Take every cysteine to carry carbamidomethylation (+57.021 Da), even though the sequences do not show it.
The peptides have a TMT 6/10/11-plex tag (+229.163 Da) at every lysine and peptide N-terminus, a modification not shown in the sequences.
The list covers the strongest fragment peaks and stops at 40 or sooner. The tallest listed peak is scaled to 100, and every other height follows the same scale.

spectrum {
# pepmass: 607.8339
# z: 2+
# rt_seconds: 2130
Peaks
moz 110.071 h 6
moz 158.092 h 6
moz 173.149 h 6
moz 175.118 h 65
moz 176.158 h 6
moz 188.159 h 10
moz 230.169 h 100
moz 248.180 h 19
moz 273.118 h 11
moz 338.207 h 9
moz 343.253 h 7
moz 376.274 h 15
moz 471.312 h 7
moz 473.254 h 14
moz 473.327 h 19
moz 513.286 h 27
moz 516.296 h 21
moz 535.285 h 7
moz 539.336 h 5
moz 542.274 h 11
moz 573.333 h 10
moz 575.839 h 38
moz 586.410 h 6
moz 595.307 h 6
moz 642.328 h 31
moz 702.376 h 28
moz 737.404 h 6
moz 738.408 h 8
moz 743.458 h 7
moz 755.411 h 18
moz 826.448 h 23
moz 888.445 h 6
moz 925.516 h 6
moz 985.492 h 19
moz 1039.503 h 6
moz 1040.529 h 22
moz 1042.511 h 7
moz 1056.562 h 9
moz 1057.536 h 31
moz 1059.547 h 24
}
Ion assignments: 158.092 y1-NH3; 175.118 y1; 230.169 tag ion; 273.118 y2-NH3; 513.286 b3; 573.333 y5; 642.328 b4; 702.376 y6; 737.404 b5-H2O; 755.411 b5; 826.448 b6; 888.445 y8; 925.516 b7
First choice: PADEIAVDR [99%]
Monoisotopic mass: 1213.6506 Da; Precursor mass error: +2.2 ppm; Share of listed intensity explained: 49%; Bonds covered: 7 of 8; Order taken from the database: A2-D3

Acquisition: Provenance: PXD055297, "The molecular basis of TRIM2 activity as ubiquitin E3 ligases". The study's record names Homo sapiens and Mus musculus. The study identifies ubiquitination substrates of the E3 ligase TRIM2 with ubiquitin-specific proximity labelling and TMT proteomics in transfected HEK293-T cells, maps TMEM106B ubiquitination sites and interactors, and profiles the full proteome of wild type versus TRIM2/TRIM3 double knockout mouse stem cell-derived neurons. Proteolysis was carried out with trypsin. Ions fragmented via HCD.